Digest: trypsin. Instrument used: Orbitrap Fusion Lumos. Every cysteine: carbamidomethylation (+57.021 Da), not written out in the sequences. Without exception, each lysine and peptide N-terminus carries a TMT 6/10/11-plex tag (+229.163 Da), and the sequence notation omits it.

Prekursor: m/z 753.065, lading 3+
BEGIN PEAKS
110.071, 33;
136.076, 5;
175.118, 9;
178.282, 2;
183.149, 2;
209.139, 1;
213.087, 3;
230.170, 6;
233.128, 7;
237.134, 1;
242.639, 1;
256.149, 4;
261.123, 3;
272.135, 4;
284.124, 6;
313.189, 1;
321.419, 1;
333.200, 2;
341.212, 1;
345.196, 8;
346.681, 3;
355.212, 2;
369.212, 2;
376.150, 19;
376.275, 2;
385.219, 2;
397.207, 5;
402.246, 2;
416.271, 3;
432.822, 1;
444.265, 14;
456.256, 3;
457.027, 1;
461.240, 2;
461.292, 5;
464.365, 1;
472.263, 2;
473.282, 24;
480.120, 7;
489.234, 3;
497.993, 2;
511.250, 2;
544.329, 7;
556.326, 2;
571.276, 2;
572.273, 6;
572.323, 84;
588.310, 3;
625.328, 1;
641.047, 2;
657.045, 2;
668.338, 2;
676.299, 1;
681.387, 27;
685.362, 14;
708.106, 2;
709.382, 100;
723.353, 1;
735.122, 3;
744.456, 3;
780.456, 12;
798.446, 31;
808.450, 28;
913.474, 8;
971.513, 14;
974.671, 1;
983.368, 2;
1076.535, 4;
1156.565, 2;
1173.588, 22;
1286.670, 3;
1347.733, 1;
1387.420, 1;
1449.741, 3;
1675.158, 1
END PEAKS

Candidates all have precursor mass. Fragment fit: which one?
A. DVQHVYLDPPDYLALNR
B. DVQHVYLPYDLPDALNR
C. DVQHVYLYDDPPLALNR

(B)

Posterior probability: 0.99
Peaks accounted for: 709.382 b4 | 572.323 b3 | 110.071 imm. H | 798.446 y7 | 808.450 b5 | 681.387 a4 | 473.282 y4 | 1173.588 y10 | 376.150 int(PYD) | 685.362 y6 | 444.265 b2 | 971.513 b6 | 780.456 a5 | 175.118 y1 | 913.474 y8 | 345.196 b1 | 544.329 a3 | 233.128 int(PY-CO) | 284.124 int(PDA) | 230.170 whole tag | 136.076 imm. Y | 397.207 int(LPDA) | 272.135 y2-NH3 | 1076.535 y9 | 1286.670 y11 | 416.271 a2 | 261.123 int(PY) | 588.310 y5 | 489.234 int(LPYD) | 346.681 b4-NH3^2 | 1449.741 y12 | 213.087 int(PD) | 456.256 y4-NH3 | 1156.565 y10-NH3 | 402.246 y3 | 511.250 int(PDALN) | 668.338 y6-NH3 | 385.219 y3-NH3 | 209.139 int(HV-CO) | 237.134 int(HV)